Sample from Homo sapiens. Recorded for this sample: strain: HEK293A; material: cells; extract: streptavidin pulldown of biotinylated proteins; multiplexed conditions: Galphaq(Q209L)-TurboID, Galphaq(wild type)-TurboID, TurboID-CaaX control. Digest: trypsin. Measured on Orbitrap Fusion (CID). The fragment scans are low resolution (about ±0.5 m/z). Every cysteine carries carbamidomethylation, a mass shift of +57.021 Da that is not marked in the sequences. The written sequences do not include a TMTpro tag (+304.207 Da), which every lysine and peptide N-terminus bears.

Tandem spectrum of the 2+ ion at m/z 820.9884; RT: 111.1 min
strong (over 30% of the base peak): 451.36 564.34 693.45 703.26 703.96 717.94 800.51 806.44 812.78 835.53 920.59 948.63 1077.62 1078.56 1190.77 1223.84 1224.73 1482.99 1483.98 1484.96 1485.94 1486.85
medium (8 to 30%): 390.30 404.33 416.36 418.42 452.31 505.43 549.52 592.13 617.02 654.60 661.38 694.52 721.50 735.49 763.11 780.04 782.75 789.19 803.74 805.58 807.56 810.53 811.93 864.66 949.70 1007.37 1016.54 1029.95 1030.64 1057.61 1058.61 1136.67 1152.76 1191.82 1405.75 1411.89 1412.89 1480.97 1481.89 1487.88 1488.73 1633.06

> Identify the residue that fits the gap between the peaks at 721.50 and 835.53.
Measured gap 114.03 versus residue mass 114.04: a match to asparagine (N).

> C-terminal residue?
That is lysine (K).

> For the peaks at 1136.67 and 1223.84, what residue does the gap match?
Peak-to-peak difference 87.17; matches serine (S), residue mass 87.03.

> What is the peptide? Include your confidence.
1. LSSENIELK, confident

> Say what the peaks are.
{"a1": 390.30, "b1": 418.42, "y1": 451.36, "y1+i": 452.31, "b2": 505.43, "y2 or a3": 564.34, "y3": 693.45, "b4": 721.50, "y4": 806.44, "y4+i": 807.56, "precursor-18^2": 811.93, "b5": 835.53, "y5": 920.59, "b6": 948.63, "b6+i": 949.70, "b7": 1077.62, "b7+i": 1078.56, "y7": 1136.67, "b8": 1190.77, "b8+i": 1191.82, "y8": 1223.84, "y8+i": 1224.73}

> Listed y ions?
y1, y3, y4, y5, y7 and y8.

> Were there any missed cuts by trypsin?
The peptide contains none.

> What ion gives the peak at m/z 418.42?
The peak at m/z 418.42 comes from b1, that is, the first residue (L), charge 1+.